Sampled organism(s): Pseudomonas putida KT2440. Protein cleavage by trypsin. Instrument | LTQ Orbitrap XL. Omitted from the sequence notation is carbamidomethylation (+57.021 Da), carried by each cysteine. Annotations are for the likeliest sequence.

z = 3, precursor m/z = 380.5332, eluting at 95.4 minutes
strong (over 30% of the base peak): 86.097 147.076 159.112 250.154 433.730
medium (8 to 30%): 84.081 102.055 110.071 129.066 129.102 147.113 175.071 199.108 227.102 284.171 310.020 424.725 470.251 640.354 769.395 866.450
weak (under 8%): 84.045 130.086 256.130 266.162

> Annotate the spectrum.
mz,ion
84.05,immonium E-H2O
84.08,immonium K-NH3
86.10,immonium L/I
102.06,immonium E
110.07,immonium H
129.10,y1-H2O
130.09,y1-NH3
147.08,a2
147.11,y1
175.07,b2
199.11,int. PE-CO
227.10,int. PE
256.13,b3-H2O
266.16,y2-H2O
284.17,y2
424.73,y7-H2O^2
433.73,y7^2
470.25,y3
640.35,y5
769.40,y6
866.45,y7

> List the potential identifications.
SSVPEGLWHK - 99%

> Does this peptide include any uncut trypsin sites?
No.

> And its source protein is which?
Acetyl-coenzyme A carboxylase carboxyl transferase subunit beta (accD, Q88LD9), residues 21 to 30.

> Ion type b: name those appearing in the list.
b2.